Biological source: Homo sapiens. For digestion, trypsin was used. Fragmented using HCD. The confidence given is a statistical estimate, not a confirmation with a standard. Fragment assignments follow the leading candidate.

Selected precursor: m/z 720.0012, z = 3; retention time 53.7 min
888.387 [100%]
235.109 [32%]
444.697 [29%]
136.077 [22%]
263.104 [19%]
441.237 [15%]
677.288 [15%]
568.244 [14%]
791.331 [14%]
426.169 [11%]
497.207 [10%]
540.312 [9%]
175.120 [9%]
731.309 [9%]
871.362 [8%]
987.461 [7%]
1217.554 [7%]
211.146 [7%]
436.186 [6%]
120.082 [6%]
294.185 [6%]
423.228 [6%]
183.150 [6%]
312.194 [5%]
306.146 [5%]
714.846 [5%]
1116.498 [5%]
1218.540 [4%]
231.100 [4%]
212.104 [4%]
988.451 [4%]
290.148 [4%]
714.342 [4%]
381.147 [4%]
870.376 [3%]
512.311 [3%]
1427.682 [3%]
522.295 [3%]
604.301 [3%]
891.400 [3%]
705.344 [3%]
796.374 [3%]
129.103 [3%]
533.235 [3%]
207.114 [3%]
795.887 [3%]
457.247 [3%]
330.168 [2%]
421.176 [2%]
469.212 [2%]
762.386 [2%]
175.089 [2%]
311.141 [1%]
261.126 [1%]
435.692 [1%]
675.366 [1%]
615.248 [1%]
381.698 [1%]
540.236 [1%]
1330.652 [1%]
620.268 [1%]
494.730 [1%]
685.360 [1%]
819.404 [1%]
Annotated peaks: 120.082 (imm. F) | 136.077 (imm. Y) | 175.120 (y1) | 183.150 (int(PL-CO)) | 211.146 (int(PL)) | 212.104 (int(PN)) | 231.100 (int(TE)) | 235.109 (a2) | 261.126 (int(YP)) | 263.104 (b2) | 290.148 (y2) | 294.185 (int(PLT-H2O)) | 306.146 (int(YAA)) | 311.141 (int(FY)) | 312.194 (int(PLT)) | 330.168 (int(TEV)) | 426.169 (b3) | 435.692 (y8-H2O^2) | 436.186 (y8-NH3^2) | 441.237 (int(PLTE)) | 444.697 (y8^2) | 469.212 (a4) | 497.207 (b4) | 533.235 (y4) | 568.244 (b5) | 620.268 (y5) | 677.288 (y6) | 705.344 (y13-H2O^2) | 714.342 (y13^2) | 714.846 (y13^2 isotope) | 731.309 (b6) | 791.331 (y7) | 795.887 (y14^2) | 870.376 (y8-H2O) | 871.362 (y8-NH3) | 888.387 (y8) | 987.461 (y9) | 1116.498 (y10) | 1217.554 (y11) | 1427.682 (y13)
Call: DFYAAYPLTEVPNGSNEDR [firm]
Mods: none
Calculated mass: 2156.9651 Da
Backbone bonds with an ion: 15 of 18
Protein: Polycomb group RING finger protein 2 (PCGF2, P35227)
Residues: 96-114